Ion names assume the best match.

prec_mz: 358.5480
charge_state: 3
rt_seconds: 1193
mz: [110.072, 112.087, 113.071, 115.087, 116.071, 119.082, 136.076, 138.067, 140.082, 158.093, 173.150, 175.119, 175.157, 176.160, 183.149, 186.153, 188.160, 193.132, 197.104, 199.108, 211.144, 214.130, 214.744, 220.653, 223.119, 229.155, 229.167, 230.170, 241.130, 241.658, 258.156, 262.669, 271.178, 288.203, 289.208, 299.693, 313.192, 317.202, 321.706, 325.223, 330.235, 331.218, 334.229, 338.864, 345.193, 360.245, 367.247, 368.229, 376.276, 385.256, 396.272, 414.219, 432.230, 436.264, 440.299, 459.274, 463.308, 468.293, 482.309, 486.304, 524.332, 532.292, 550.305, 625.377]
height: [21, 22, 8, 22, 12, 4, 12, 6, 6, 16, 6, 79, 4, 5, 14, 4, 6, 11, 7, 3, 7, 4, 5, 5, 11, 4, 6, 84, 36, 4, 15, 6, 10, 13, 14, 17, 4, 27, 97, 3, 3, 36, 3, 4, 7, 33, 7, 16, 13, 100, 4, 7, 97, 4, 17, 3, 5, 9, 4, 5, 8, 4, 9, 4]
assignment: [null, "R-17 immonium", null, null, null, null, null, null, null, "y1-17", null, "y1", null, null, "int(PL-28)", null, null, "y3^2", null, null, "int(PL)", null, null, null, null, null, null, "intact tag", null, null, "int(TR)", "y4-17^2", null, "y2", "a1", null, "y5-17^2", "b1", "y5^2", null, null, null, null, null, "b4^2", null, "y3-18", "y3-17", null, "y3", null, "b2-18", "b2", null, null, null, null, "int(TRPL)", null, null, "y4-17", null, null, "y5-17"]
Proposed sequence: (tmt)-SDTRPLR
Certainty: 99%
Molecular formula: C42[13C]4H81N14[15N]O14
Share of listed intensity explained: 64%
Backbone bonds with an ion: 5 of 6
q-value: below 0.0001
Species: Mus musculus
Observed mass: 1072.622 Da

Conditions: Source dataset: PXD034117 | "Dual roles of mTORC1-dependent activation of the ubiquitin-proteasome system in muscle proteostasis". Sample origin: Mus musculus. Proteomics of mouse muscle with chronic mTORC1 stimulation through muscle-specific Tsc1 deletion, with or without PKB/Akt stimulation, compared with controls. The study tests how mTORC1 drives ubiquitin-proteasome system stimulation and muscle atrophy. Conditions of this sample: material: skeletal muscle. Cleaved with trypsin. MS/MS acquired on Q Exactive HF.